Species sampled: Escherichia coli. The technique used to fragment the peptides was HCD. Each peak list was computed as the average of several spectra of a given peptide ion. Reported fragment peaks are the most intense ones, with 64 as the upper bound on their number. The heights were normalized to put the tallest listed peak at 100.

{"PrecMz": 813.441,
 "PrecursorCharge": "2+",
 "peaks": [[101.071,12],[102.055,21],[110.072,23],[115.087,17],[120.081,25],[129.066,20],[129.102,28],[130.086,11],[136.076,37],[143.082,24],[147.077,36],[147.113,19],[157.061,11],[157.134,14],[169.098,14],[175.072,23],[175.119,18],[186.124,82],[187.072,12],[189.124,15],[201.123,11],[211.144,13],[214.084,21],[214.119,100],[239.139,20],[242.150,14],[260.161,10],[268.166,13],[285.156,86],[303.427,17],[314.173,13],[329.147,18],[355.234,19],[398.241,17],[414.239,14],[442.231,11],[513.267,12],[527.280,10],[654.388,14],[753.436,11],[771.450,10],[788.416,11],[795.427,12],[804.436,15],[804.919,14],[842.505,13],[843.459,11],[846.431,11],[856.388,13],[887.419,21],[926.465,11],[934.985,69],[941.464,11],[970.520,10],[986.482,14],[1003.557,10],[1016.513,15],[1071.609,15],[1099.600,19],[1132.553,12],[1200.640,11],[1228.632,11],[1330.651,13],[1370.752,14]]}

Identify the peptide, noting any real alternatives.
NVALEEQAVEAVLAK(ac) (99%)

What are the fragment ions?
189.12 [y1]; 260.16 [y2]; 842.51 [y8]; 1099.60 [y10]; 1228.63 [y11]; 214.12 [b2]; 285.16 [b3]; 398.24 [b4]; 527.28 [b5]; 242.15 [y2-H2O]; 355.23 [y3-H2O]; 654.39 [y6-H2O]; 186.12 [a2]; 804.44 [parent-H2O++]; 314.17 [int ALE]; 329.15 [int EQA]; 101.07 [imm. Q]; 102.06 [imm. E]

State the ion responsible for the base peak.
m/z 214.119: b2, the first 2 residues (NV), charge 1+.

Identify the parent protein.
Trigger factor (tig, P0A850), residues 400 to 414.